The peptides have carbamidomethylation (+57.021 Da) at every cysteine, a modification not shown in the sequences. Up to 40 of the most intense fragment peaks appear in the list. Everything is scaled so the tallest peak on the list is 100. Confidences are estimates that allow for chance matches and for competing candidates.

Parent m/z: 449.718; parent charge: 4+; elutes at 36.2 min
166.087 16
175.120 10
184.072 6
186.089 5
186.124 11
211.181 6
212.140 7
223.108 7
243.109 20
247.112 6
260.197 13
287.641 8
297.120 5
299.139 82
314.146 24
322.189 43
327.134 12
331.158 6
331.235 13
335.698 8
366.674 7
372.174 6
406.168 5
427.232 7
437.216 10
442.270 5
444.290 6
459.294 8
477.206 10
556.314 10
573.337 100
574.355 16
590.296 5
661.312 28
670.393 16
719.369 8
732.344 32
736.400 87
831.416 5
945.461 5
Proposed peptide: VM[+15.9949]KQYGQNVASHDFR [firm, 99%]
Modified residues: oxidation on M2; Calculated monoisotopic mass: 1794.8472 Da; Share of listed intensity explained: 23%; Bonds covered: 9 of 14; From protein: Egg-specific protein (693022, Q17219); Protein's organism: Bombyx mori; Order taken from the database: V1-M2, K3-Q7
Identified fragments: y1 175.120; y2 322.189; y3 437.216; y4^2+ 287.641; y5 661.312; y5^2+ 331.158; y6 732.344; y6^2+ 366.674; y7 831.416; y8 945.461; b2 247.112

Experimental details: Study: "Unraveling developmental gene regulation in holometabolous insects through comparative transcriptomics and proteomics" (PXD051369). Material from Bombyx mori was analysed. Sample conditions: material: whole animal; time: egg, freshly laid (white); stage: egg. Proteolysis was carried out with trypsin. Instrument: Orbitrap Exploris 480; fragmentation: HCD.